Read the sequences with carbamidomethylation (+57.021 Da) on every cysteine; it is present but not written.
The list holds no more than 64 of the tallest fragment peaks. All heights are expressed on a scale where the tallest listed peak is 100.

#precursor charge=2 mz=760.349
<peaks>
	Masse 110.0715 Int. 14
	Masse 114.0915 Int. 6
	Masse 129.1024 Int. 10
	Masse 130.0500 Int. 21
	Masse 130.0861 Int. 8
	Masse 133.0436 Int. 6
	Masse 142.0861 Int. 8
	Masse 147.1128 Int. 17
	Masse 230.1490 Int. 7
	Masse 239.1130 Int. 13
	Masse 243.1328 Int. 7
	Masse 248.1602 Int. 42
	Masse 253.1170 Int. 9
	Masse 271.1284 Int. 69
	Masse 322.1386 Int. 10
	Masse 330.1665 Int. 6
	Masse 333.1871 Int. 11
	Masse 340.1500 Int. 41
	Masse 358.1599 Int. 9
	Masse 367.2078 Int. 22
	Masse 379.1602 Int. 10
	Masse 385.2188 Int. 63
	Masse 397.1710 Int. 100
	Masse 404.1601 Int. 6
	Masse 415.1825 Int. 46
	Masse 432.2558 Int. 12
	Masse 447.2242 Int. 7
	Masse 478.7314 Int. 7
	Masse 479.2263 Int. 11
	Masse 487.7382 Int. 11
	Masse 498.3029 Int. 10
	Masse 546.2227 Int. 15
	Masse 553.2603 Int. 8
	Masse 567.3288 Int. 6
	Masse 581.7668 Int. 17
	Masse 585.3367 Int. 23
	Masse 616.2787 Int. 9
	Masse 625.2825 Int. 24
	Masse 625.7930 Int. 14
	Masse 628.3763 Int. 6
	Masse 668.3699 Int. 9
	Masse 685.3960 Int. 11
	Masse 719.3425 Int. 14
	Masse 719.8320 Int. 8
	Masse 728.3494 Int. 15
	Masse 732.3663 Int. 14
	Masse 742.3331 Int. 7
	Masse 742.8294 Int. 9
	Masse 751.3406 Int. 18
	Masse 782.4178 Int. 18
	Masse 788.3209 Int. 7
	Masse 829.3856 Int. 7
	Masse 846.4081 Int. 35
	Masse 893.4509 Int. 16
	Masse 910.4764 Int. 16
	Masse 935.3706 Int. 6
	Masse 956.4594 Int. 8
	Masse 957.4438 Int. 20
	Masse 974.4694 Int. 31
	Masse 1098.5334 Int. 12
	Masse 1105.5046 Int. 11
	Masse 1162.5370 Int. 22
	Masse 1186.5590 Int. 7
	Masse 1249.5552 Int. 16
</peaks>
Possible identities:
1) (fo)-LESGMQNM(ox)SIHTK (90%)
Chemical formula: C61H102N18O23S2
Monoisotopic mass: 1518.6807 Da
Intensity explained: 84%
Precursor neutral mass: 1518.683 Da
Fragment assignments:
- immonium H, 110.0715
- a1, 114.0915
- y1-H2O, 129.1024
- y1-NH3, 130.0861
- b1, 142.0861
- y1, 147.1128
- y2-H2O, 230.1490
- internal HT, 239.1130
- a2, 243.1328
- y2, 248.1602
- b2-H2O, 253.1170
- b2, 271.1284
- a3, 330.1665
- b3-H2O, 340.1500
- b3, 358.1599
- y3-H2O, 367.2078
- y3, 385.2188
- b4-H2O, 397.1710
- internal SGMQ, 404.1601
- b4, 415.1825
- y8-H2O++, 478.7314
- y8-NH3++, 479.2263
- y8++, 487.7382
- y4, 498.3029
- b5, 546.2227
- y9++, 553.2603
- y5-H2O, 567.3288
- y10++, 581.7668
- y5, 585.3367
- y11-H2O++, 616.2787
- y11++, 625.2825
- y6-CH4SO, 668.3699
- prec-CH4SO++, 728.3494
- y6, 732.3663
- prec-H2O++, 751.3406
- y7-CH4SO, 782.4178
- b7, 788.3209
- y7-NH3, 829.3856
- y7, 846.4081
- y8-CH4SO, 910.4764
- b8, 935.3706
- y8-H2O, 956.4594
- y8-NH3, 957.4438
- y8, 974.4694
- y10-CH4SO, 1098.5334
- y9, 1105.5046
- y10, 1162.5370
- y11, 1249.5552

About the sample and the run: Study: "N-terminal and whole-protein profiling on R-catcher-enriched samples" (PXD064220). This sample is of Homo sapiens origin. The sample: material: cell line lysate, R-catcher-enriched proteins; treatment: R-catcher pull-down (N-terminal arginylation binder); extract: whole-protein tryptic digest, high-pH RPLC fractionated; fraction: high-pH fraction 12. Protease for the digest: trypsin. Recorded with HCD fragmentation (instrument: Q Exactive).